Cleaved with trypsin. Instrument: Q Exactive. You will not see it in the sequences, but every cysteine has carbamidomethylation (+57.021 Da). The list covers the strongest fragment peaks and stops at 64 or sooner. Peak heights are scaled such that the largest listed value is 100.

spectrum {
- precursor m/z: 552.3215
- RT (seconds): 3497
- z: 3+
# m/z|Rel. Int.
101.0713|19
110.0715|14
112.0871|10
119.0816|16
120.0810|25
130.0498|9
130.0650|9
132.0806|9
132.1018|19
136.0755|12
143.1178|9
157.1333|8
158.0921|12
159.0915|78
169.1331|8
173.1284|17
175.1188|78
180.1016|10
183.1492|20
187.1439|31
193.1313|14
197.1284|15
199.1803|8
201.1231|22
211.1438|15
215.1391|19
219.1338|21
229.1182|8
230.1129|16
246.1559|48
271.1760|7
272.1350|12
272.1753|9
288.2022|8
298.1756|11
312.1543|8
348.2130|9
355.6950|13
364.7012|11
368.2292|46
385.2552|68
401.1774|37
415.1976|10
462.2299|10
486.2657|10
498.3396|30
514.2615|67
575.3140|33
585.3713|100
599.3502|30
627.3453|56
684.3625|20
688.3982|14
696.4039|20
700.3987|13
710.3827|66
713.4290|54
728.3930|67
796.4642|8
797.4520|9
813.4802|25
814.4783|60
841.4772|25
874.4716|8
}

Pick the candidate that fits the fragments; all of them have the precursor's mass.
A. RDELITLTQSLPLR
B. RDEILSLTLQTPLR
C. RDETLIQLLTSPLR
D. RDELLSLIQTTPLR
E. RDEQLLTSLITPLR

A, sequence RDELITLTQSLPLR. b and y ions matched: 15 for A, 8 for B, 8 for C, 8 for D and 6 for E.

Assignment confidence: 0.99
Peak identities: immonium Q 101.0713; immonium R-NH3 112.0871; y1-NH3 158.0921; internal-SL-CO 173.1284; y1 175.1188; internal-LP-CO 183.1492; internal-IT-CO 187.1439; y3 2+ 193.1313; internal-IT-H2O 197.1284; internal-SL 201.1231; internal-LP 211.1438; internal-IT 215.1391; internal-TQ 230.1129; y2-NH3 271.1760; b2 272.1350; y2 288.2022; internal-SLP 298.1756; y6-H2O 2+ 348.2130; b6-H2O 2+ 355.6950; b6 2+ 364.7012; y3-NH3 368.2292; y3 385.2552; b3 401.1774; a4 486.2657; y4 498.3396; b4 514.2615; y5 585.3713; a5 599.3502; b5 627.3453; y6-NH3 696.4039; a6 700.3987; b6-H2O 710.3827; y6 713.4290; b6 728.3930; y7-H2O 796.4642; y7-NH3 797.4520; a7 813.4802; y7 814.4783; b7 841.4772